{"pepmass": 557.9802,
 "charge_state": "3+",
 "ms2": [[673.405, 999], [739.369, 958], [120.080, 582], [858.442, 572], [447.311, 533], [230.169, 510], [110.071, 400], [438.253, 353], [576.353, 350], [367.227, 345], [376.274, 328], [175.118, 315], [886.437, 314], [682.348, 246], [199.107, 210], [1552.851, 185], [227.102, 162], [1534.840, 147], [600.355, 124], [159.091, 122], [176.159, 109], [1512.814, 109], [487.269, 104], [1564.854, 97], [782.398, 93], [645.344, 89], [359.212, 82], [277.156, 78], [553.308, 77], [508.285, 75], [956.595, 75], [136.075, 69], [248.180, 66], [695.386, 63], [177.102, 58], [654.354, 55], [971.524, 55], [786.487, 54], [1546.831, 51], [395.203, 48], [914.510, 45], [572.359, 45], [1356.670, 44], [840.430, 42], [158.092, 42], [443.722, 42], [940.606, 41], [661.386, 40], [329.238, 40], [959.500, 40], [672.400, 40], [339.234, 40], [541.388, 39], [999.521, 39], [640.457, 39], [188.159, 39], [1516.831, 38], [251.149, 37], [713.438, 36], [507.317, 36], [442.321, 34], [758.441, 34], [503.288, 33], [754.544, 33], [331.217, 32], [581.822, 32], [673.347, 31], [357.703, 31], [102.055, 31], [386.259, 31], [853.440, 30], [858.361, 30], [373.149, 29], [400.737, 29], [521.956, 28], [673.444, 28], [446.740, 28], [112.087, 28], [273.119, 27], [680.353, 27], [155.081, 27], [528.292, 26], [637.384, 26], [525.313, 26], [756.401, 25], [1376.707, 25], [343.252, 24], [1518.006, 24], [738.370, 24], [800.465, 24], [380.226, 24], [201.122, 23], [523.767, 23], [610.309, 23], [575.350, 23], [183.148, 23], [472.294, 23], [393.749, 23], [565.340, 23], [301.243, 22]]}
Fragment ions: 230.169 [whole tag], 110.071 [H immonium], 175.118 [y1], 600.355 [b3], 487.269 [b2], 645.344 [y5], 359.212 [b1], 508.285 [y4], 136.075 [Y immonium], 395.203 [y3], 914.510 [b6], 572.359 [a3], 158.092 [y1-NH3], 959.500 [y8], 713.438 [b4], 331.217 [a1], 102.055 [E immonium], 112.087 [R-NH3 immonium], 800.465 [b5]
Proposed sequence: (+229.16)-EQLISNLHLGYR
Match probability: 90%
Other contenders: none close
Modified residues: a TMT 6/10/11-plex tag on the N-terminus | Monoisotopic mass: 1670.9307 Da | Mass error: -7.1 ppm | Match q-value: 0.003 | Precursor neutral mass: 1670.919 Da

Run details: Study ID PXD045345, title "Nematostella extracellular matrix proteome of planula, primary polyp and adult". Source species: Nematostella vectensis. Sample conditions: material: decellularized mesoglea (extracellular matrix). The protease here was trypsin. Data were collected on Q Exactive.